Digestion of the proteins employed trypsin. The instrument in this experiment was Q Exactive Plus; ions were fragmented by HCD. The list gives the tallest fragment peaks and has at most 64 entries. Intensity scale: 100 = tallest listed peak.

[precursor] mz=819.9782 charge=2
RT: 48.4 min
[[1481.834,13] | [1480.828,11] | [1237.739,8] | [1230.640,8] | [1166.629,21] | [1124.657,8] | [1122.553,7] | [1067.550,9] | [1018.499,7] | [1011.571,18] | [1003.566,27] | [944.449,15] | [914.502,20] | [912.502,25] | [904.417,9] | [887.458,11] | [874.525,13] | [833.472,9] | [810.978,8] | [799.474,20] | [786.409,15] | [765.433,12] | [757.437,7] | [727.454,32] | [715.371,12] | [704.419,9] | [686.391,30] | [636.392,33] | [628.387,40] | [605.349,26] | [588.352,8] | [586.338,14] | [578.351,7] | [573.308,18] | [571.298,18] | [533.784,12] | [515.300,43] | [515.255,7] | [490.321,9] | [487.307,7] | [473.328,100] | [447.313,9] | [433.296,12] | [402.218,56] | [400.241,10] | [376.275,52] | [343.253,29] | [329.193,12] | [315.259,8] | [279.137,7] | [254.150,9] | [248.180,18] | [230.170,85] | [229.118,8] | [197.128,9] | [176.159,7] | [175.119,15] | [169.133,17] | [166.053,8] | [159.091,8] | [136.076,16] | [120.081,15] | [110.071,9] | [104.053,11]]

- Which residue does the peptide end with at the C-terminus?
  Lysine, K.

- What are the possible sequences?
  1. [TMT6plex]-GDIIVFEYPK[TMT6plex]	near certain

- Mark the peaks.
  120.08 is Imm-F | 136.08 is Imm-Y | 229.12 is int(DI) | 230.17 is intact tag | 376.28 is y1 | 402.22 is b2 | 473.33 is y2 | 487.31 is a3 | 515.30 is b3 | 628.39 is b4 | 636.39 is y3 | 727.45 is b5 | 765.43 is y4 | 810.98 is parent-H2O++ | 874.53 is b6 | 912.50 is y5 | 1003.57 is b7 | 1011.57 is y6 | 1124.66 is y7 | 1166.63 is b8 | 1237.74 is y8
Apparently also in the isolation window: [TMT6plex]-DLDLIDSTGAMM[Oxidation]TASLADAM[Oxidation]R (3+), giving 175.12 is y1 | 573.31 is b3 | 686.39 is b4 | 799.47 is b5 | 914.50 is b6 | 1230.64 is b10